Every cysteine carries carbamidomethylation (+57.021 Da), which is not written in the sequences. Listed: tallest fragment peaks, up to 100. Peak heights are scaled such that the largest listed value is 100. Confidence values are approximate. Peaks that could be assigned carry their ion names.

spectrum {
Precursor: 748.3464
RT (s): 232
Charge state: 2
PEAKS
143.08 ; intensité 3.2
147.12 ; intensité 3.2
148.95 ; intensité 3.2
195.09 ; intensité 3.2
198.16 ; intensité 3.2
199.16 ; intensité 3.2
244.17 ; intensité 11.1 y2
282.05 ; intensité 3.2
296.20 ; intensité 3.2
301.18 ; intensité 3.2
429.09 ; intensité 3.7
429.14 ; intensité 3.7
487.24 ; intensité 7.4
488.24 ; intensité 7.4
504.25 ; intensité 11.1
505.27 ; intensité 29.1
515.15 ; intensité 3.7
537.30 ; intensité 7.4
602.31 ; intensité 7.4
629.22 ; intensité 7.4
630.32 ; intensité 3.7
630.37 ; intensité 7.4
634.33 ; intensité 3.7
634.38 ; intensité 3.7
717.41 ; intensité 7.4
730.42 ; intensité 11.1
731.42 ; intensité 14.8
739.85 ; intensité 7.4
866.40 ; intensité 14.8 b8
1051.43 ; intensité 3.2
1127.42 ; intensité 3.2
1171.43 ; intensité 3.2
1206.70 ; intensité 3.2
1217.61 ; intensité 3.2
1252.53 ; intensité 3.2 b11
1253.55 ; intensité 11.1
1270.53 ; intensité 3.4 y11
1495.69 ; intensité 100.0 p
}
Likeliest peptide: KPGHESTECPEPK, fairly high
Mods: only the fixed ones; Molecular formula: C62H98N18O23S; Calculated mass: 1494.6773 Da; Matched intensity: 39%; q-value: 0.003; Observed mass: 1494.678 Da; Residues the ladder does not order: K1-P2, G3-E8, C9-E11, P12-K13

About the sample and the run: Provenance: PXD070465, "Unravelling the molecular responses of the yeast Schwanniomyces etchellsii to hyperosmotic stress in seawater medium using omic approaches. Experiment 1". Experimental condition: organism: Schwanniomyces etchellsii; strain: CECT 11406; material: yeast cells. The protease used was trypsin. The data come from TripleTOF 6600+.